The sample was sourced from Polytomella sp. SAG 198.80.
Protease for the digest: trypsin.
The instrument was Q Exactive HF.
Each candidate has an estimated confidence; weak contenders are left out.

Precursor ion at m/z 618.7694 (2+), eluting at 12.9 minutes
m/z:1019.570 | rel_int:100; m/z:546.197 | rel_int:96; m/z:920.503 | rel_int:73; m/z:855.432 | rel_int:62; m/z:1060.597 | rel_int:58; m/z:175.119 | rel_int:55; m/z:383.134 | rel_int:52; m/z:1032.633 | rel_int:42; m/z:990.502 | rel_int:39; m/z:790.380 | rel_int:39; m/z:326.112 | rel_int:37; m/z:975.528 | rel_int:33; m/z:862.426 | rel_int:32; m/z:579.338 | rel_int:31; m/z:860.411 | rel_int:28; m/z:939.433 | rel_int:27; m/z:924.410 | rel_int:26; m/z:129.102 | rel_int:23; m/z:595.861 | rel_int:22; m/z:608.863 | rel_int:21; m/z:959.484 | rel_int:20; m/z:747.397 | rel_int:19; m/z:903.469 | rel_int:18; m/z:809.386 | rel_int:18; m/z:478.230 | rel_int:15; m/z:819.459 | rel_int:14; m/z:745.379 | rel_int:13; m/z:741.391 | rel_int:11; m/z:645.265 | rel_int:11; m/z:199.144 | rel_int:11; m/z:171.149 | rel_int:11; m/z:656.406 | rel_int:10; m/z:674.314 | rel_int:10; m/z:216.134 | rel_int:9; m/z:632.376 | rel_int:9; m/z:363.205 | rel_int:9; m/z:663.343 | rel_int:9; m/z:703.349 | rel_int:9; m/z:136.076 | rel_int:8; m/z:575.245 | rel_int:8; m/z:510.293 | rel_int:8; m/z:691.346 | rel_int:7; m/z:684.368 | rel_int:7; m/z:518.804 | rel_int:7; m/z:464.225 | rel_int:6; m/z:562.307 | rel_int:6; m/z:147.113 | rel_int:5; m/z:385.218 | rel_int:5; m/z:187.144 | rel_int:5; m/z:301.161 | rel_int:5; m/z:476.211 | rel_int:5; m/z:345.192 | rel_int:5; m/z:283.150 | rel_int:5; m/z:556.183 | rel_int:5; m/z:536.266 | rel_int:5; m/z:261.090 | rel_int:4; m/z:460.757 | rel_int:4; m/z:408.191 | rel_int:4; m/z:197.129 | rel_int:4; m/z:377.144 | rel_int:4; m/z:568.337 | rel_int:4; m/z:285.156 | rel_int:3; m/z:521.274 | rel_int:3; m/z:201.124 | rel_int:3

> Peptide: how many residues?
Number of residues: 10.

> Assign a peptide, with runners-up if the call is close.
- SKFDNVYGC[+47.9847]R (probable, 90%)

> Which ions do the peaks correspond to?
* 136.076 = Y immonium
* 175.119 = y1
* 216.134 = b2
* 326.112 = y2
* 345.192 = b3-H2O
* 363.205 = b3
* 377.144 = int(FDN)
* 383.134 = y3
* 476.211 = int(FDNV)
* 478.230 = b4
* 546.197 = y4
* 645.265 = y5
* 663.343 = a6
* 674.314 = b6-NH3
* 691.346 = b6

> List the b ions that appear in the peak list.
b2, b3, b4 and b6.